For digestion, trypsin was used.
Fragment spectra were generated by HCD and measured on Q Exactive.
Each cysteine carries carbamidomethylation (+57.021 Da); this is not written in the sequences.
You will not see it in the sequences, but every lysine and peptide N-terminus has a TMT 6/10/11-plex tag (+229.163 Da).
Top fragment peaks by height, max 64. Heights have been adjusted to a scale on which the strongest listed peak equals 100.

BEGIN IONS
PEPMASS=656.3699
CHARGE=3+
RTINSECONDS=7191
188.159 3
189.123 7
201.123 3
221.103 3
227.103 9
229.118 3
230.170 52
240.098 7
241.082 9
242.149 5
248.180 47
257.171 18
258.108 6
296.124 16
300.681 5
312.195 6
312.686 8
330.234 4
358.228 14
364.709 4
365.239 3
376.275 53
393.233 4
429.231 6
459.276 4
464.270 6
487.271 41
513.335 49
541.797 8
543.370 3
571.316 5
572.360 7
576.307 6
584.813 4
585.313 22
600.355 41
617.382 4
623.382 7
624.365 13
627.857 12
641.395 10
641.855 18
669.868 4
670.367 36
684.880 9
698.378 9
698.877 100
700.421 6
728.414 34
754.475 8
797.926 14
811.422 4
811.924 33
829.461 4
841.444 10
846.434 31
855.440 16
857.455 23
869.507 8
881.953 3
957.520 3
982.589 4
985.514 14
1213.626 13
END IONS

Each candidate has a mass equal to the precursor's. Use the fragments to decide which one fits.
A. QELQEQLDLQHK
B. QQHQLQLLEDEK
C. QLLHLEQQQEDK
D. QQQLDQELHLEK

A
Matched ions (b and y): 14 for A, 2 for B, 2 for C and 2 for D.

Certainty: 99%
Explained peaks: 230.170 [whole tag] | 257.171 [y2++] | 312.686 [y3-NH3++] | 330.234 [a1+] | 358.228 [b1+] | 376.275 [y1+] | 459.276 [a2+] | 487.271 [b2+] | 513.335 [y2+] | 572.360 [a3+] | 600.355 [b3+] | 623.382 [y3-H2O+] | 624.365 [y3-NH3+] | 641.395 [y3+] | 700.421 [a4+] | 728.414 [b4+] | 754.475 [y4+] | 829.461 [a5+] | 857.455 [b5+] | 869.507 [y5+] | 957.520 [a6+] | 982.589 [y6+] | 985.514 [b6+] | 1213.626 [b8+]